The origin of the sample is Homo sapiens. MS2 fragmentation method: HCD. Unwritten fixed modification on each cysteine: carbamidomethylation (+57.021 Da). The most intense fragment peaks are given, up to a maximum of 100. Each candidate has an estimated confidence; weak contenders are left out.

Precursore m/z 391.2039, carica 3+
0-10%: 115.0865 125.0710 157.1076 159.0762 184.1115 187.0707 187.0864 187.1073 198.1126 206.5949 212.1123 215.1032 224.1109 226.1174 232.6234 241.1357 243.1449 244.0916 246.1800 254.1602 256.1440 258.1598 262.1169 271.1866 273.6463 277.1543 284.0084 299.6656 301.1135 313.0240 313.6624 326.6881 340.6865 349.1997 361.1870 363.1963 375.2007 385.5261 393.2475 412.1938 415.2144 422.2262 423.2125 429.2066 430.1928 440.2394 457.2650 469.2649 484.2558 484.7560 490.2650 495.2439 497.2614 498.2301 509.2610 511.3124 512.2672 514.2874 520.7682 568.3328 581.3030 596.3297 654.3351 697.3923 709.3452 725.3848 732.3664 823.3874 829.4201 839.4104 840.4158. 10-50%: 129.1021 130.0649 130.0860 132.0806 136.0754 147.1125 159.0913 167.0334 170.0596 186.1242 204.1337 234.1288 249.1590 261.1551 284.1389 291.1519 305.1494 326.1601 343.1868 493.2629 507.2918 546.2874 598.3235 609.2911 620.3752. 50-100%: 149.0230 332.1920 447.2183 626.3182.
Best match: WRPWVDAGGK (99%)
Modifications: none | Chemical formula: C55H78N16O13 | Monoisotopic mass: 1170.5934 Da | Protein match: Protein ripply2 (RIPPLY2, Q5TAB7) | Species: Homo sapiens | Neutral mass: 1170.590 Da
Fragment assignments:
y5: 447.22
b4: 626.32
y4: 332.19
y3: 261.16
y1-H2O: 129.10
a4: 598.32
b2-NH3: 326.16
y2: 204.13
b2: 343.19
y1: 147.11
y9 2+: 493.26
imm. W: 159.09
y6: 546.29
internal PW: 284.14
b4-NH3 2+: 305.15
y1-NH3: 130.09
b4-NH3: 609.29
y2-H2O: 186.12
b3-NH3: 423.21
internal DA-CO: 159.08
b3: 440.24
a5: 697.39
b6: 840.42
y5-H2O: 429.21
b4 2+: 313.66
y7: 732.37
b5: 725.38
internal PW-CO: 256.14
y5-NH3: 430.19
internal DA: 187.07
b5 2+: 363.20
b6-NH3 2+: 412.19
internal DAGG: 301.11
y8 2+: 415.21
internal DAG: 244.09
b3-H2O: 422.23
internal PWVD: 498.23
internal VD: 215.10
y9-H2O 2+ 13C: 484.76
internal RP: 254.16
y9-H2O 2+: 484.26
parent-NH3 3+: 385.53
b6-NH3: 823.39
y5 2+: 224.11
y2-NH3: 187.11
y3-H2O: 243.14
b3-NH3 2+: 212.11
y6 2+: 273.65
y8: 829.42